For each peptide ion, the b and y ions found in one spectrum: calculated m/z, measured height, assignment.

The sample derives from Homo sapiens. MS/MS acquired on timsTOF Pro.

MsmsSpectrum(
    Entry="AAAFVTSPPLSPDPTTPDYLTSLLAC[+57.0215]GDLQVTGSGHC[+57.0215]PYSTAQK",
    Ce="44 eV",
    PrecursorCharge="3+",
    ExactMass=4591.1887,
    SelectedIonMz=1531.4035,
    peakList=[(361.187, 807, "b4"), (460.255, 329, "b5"), (561.303, 684, "b6"), (648.335, 999, "b7"), (745.388, 315, "b8"), (794.404, 150, "y7"), (867.417, 657, "y16(2+)"), (955.525, 493, "b10"), (1042.557, 383, "b11"), (1068.975, 356, "y20(2+)"), (1254.636, 137, "b13"), (1520.213, 561, "y28(2+)")]
)

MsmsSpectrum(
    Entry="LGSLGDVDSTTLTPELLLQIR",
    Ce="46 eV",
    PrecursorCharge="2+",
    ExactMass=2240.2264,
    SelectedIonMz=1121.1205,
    peakList=[(288.203, 495, "y2"), (371.229, 284, "b4"), (416.262, 596, "y3"), (529.346, 431, "y4"), (543.277, 385, "b6"), (642.346, 513, "b7"), (642.430, 477, "y5"), (755.514, 192, "y6"), (757.373, 999, "b8"), (844.405, 284, "b9"), (884.556, 293, "y7"), (945.452, 339, "b10"), (981.609, 403, "y8"), (1082.657, 202, "y9"), (1159.584, 477, "b12"), (1195.741, 330, "y10"), (1260.632, 477, "b13"), (1296.789, 92, "y11"), (1599.895, 110, "y14")]
)

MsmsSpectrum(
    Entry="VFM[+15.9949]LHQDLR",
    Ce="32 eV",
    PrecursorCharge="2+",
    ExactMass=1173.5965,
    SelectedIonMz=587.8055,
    peakList=[(247.144, 546, "b2"), (288.203, 999, "y2"), (394.180, 331, "b3"), (403.230, 278, "y3"), (507.264, 307, "b4"), (531.289, 609, "y4"), (644.323, 253, "b5"), (668.347, 560, "y5"), (772.381, 112, "b6"), (781.432, 580, "y6"), (887.408, 448, "b7"), (928.467, 219, "y7"), (1075.535, 312, "y8")]
)

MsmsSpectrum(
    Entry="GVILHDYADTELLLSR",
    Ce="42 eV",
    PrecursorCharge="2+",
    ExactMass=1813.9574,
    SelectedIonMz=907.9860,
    peakList=[(270.181, 510, "b3"), (375.235, 617, "y3"), (383.265, 468, "b4"), (520.324, 213, "b5"), (601.403, 404, "y5"), (635.351, 850, "b6"), (798.414, 468, "b7"), (831.493, 106, "y7"), (869.452, 999, "b8"), (946.520, 648, "y8"), (984.479, 319, "b9"), (1017.557, 478, "y9"), (1180.621, 563, "y10"), (1295.648, 436, "y11"), (1432.707, 638, "y12")]
)

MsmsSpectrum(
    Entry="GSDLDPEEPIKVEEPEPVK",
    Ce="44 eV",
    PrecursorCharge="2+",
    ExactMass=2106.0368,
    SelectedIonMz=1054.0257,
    peakList=[(260.088, 999, "b3"), (343.234, 435, "y3"), (488.199, 743, "b5"), (569.329, 743, "y5"), (698.372, 359, "y6"), (714.294, 295, "b7"), (843.337, 615, "b8"), (926.483, 615, "y8"), (1053.474, 897, "b10"), (1054.578, 602, "y9"), (1280.637, 307, "b12")]
)

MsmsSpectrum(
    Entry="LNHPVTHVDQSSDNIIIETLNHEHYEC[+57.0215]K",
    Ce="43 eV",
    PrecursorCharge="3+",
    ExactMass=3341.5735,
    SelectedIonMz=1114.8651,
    peakList=[(228.134, 475, "b2"), (307.143, 688, "y2"), (365.193, 360, "b3"), (561.314, 491, "b5"), (599.249, 205, "y4"), (662.362, 459, "b6"), (786.859, 434, "y12(2+)"), (799.421, 246, "b7"), (829.400, 385, "b15(2+)"), (865.351, 426, "y6"), (1002.410, 197, "y7"), (1057.529, 999, "b19(2+)"), (1101.510, 369, "y18(2+)"), (1114.071, 418, "b20(2+)"), (1116.453, 606, "y8"), (1341.117, 581, "y22(2+)"), (1372.673, 401, "b24(2+)"), (1489.701, 565, "y25(2+)"), (1518.726, 369, "b26(2+)"), (1572.711, 500, "y12")]
)

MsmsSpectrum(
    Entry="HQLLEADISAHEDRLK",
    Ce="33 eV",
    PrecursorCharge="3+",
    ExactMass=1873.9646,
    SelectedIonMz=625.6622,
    peakList=[(266.125, 999, "b2"), (379.209, 253, "b3"), (399.217, 758, "y6(2+)"), (404.203, 376, "b7(2+)"), (416.298, 394, "y3"), (434.735, 688, "y7(2+)"), (478.251, 223, "y8(2+)"), (492.293, 500, "b4"), (504.261, 470, "b9(2+)"), (531.325, 388, "y4"), (534.793, 858, "y9(2+)"), (592.307, 400, "y10(2+)"), (608.309, 359, "b11(2+)"), (621.336, 364, "b5"), (627.826, 417, "y11(2+)"), (660.367, 253, "y5"), (692.347, 194, "y12(2+)"), (692.373, 170, "b6"), (748.889, 364, "y13(2+)"), (797.426, 482, "y6"), (805.431, 517, "y14(2+)"), (807.400, 823, "b7"), (808.395, 311, "b14(2+)"), (868.464, 341, "y7"), (869.460, 535, "y15(2+)"), (920.484, 65, "b8"), (955.496, 576, "y8"), (1007.516, 470, "b9"), (1068.580, 176, "y9"), (1078.553, 71, "b10"), (1183.607, 235, "y10"), (1383.686, 76, "y12")]
)

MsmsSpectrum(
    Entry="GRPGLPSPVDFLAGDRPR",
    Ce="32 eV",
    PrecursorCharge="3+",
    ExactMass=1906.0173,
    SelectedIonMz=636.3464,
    peakList=[(214.640, 510, "y3(2+)"), (272.172, 335, "y2"), (333.190, 538, "b7(2+)"), (381.716, 615, "b8(2+)"), (392.725, 692, "y7(2+)"), (428.273, 461, "y3"), (431.251, 957, "b9(2+)"), (466.259, 629, "y8(2+)"), (481.288, 629, "b5"), (488.764, 615, "b10(2+)"), (523.773, 196, "y9(2+)"), (543.300, 189, "y4"), (562.298, 880, "b11(2+)"), (578.341, 377, "b6"), (600.321, 363, "y5"), (618.840, 314, "b12(2+)"), (621.833, 489, "y11(2+)"), (665.349, 328, "y12(2+)"), (665.373, 489, "b7"), (671.358, 852, "y6"), (682.870, 370, "b14(2+)"), (713.875, 999, "y13(2+)"), (770.418, 259, "y14(2+)"), (784.442, 629, "y7"), (847.455, 594, "y16(2+)"), (861.494, 482, "b9"), (931.511, 314, "y8"), (976.521, 545, "b10"), (1046.538, 147, "y9"), (1123.589, 370, "b11"), (1329.691, 314, "y12"), (1479.759, 154, "b15")]
)

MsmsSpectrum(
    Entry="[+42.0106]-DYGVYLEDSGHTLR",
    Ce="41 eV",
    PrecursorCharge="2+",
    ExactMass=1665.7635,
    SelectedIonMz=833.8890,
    peakList=[(288.203, 176, "y2"), (321.108, 272, "b2"), (378.130, 999, "b3"), (389.251, 392, "y3"), (477.198, 628, "b4"), (526.310, 131, "y4"), (583.331, 171, "y5"), (640.261, 305, "b5"), (670.363, 511, "y6"), (753.345, 91, "b6"), (785.390, 335, "y7"), (882.388, 113, "b7"), (914.433, 258, "y8"), (1027.517, 216, "y9"), (1190.580, 143, "y10"), (1278.527, 160, "b11"), (1289.648, 70, "y11"), (1346.670, 70, "y12"), (1379.575, 145, "b12")]
)

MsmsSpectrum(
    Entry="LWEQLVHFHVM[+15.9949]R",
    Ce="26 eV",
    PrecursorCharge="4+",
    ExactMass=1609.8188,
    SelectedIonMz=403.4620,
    peakList=[(279.644, 579, "y4(2+)"), (300.171, 245, "b2"), (322.154, 561, "y2"), (353.179, 403, "y5(2+)"), (421.223, 780, "y3"), (421.708, 456, "y6(2+)"), (429.213, 596, "b3"), (557.272, 237, "b4"), (558.282, 780, "y4"), (656.335, 614, "y10(2+)"), (705.350, 999, "y5"), (749.375, 543, "y11(2+)"), (842.409, 350, "y6"), (941.477, 202, "y7")]
)

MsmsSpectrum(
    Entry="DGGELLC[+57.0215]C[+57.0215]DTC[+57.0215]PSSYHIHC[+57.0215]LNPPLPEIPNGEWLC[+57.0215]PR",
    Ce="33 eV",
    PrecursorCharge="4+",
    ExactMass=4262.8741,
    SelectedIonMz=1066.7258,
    peakList=[(272.172, 101, "y2"), (359.120, 101, "b4"), (366.187, 205, "y5(2+)"), (432.202, 142, "y3"), (472.204, 103, "b5"), (545.286, 125, "y4"), (564.766, 999, "y9(2+)"), (585.288, 186, "b6"), (621.308, 201, "y10(2+)"), (731.366, 162, "y5"), (734.356, 280, "y12(2+)"), (745.319, 59, "b7"), (839.424, 94, "y14(2+)"), (860.408, 26, "y6"), (887.951, 179, "y15(2+)"), (905.349, 127, "b8"), (917.430, 135, "y7"), (1031.473, 129, "y8"), (1121.424, 135, "b10"), (1128.526, 179, "y9"), (1241.609, 61, "y10"), (1245.501, 170, "b21(2+)"), (1399.095, 122, "b24(2+)"), (1447.622, 107, "b25(2+)"), (1467.705, 92, "y12"), (1568.685, 98, "b27(2+)")]
)

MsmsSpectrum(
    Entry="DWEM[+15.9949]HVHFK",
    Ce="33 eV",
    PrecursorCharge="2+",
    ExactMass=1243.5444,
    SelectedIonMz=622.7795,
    peakList=[(294.181, 676, "y2"), (302.114, 565, "b2"), (431.156, 585, "b3"), (431.240, 999, "y3"), (530.309, 919, "y4"), (578.192, 424, "b4"), (667.367, 484, "y5"), (715.250, 414, "b5"), (814.319, 494, "b6"), (814.403, 706, "y6"), (943.445, 626, "y7"), (951.378, 363, "b7"), (1098.446, 131, "b8")]
)